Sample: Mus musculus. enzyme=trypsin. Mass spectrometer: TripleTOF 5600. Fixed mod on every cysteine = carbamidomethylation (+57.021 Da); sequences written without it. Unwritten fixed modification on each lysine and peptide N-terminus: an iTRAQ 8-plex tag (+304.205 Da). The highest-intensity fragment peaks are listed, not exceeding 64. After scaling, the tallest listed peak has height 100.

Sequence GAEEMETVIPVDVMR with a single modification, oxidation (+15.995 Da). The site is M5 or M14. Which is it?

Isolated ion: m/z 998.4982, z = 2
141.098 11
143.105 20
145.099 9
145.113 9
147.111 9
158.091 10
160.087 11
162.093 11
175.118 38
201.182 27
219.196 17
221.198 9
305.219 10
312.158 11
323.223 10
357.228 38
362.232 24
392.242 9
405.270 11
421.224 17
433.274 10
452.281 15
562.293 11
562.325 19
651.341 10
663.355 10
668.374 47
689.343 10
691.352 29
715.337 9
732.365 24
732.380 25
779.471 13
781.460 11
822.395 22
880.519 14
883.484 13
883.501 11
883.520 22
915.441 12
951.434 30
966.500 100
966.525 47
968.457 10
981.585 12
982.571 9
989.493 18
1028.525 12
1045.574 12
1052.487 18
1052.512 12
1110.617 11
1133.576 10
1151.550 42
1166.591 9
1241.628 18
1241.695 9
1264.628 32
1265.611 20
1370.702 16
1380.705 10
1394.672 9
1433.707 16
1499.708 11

So it is M14: GAEEMETVIPVDVM(ox)R. Take b(6) at 951.434, b(8) at 1151.550 and b(9) at 1264.628: this evidence fits M14 and not M5.

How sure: 99%
Ions assigned: 158.09 [y(1)-NH3] | 175.12 [y(1)] | 362.23 [b(1)] | 405.27 [a(2)] | 421.22 [y(3)] | 433.27 [b(2)] | 562.33 [b(3)] | 663.36 [a(4)] | 668.37 [y(6)-CH4SO] | 691.35 [b(4)] | 715.34 [y(6)-NH3] | 732.37 [y(6)] | 781.46 [y(7)-CH4SO] | 822.40 [b(5)] | 880.52 [y(8)-CH4SO] | 951.43 [b(6)] | 966.50 [prec-CH4SO(2+)] | 989.49 [prec-H2O(2+)] | 1028.53 [y(9)-NH3] | 1045.57 [y(9)] | 1052.49 [b(7)] | 1110.62 [y(10)-CH4SO] | 1151.55 [b(8)] | 1264.63 [b(9)] | 1370.70 [y(12)-CH4SO]